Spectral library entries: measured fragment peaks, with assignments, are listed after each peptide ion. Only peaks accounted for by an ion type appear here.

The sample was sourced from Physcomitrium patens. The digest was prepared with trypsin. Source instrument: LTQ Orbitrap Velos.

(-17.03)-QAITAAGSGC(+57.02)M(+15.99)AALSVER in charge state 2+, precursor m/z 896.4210
175.1192 1 y1
296.1615 1 b3
304.1617 1 y2
379.1967 17 b4-H2O
397.2062 7 b4
403.2286 3 y3
450.2342 21 b5-H2O
468.2428 8 b5
490.2655 9 y4
539.2827 5 b6
603.3416 8 y5
618.2773 3 y12-H2O++
653.8047 6 y13-H2O++
674.3817 9 y6
745.4155 8 y7
828.4515 8 y8-CH4SO
1052.4948 13 y9
1109.5061 20 y10
1189.5620 53 y12-CH4SO
1196.5330 26 y11
1235.5585 20 y12-H2O
1253.5624 100 y12
1260.5917 30 y13-CH4SO
1302.5883 10 b14
1306.5819 15 y13-H2O
1324.5890 69 y13
Match probability: 99%